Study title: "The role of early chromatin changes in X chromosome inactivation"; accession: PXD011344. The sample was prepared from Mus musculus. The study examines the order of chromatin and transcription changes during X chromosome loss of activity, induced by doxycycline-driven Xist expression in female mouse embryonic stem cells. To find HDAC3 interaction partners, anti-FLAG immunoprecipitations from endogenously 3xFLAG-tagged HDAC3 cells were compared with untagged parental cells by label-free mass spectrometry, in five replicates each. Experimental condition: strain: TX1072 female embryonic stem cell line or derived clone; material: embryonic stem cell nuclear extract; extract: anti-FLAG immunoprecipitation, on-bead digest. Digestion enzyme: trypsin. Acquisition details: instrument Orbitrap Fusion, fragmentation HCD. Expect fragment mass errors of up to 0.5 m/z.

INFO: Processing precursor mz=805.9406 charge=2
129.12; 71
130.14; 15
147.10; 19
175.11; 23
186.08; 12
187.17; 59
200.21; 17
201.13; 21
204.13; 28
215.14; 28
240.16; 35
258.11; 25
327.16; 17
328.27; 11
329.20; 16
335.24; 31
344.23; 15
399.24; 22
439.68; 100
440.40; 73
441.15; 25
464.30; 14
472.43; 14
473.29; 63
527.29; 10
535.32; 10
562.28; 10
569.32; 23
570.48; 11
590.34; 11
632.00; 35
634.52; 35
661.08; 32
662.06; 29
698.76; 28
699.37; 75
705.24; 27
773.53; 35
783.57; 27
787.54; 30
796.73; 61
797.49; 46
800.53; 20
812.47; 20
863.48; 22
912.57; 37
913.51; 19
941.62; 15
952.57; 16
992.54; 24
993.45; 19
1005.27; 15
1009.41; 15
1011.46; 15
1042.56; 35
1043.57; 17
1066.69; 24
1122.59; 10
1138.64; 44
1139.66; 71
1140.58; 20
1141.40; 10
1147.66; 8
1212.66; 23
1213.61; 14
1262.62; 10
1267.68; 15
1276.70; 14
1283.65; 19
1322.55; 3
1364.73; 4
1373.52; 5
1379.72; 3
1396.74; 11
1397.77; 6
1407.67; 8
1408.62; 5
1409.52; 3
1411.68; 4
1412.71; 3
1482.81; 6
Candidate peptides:
1) KAQAGITELPEPQTK	confident
Mods: none
Molecular formula: C70H119N19O24
Precursor error: -0.6 ppm
Explained intensity: 34%
Measured neutral mass: 1609.867 Da
Order not shown by the fragments: G5-I6, P10-E11, P12-T14
Explained peaks:
147.10 → y1
473.29 → y4
699.37 → y6
812.47 → y7
941.62 → y8
1042.56 → y9
1212.66 → y11
1283.65 → y12
1411.68 → y13
1482.81 → y14
200.21 → b2
399.24 → b4
569.32 → b6
912.57 → b9
1138.64 → b11
129.12 → y1-H2O
992.54 → b10-NH3
796.73 → prec-H2O^2
570.48 → b6 M+1
913.51 → b9 M+1
993.45 → b10-NH3 M+1
1043.57 → y9 M+1
1213.61 → y11 M+1
1412.71 → y13 M+1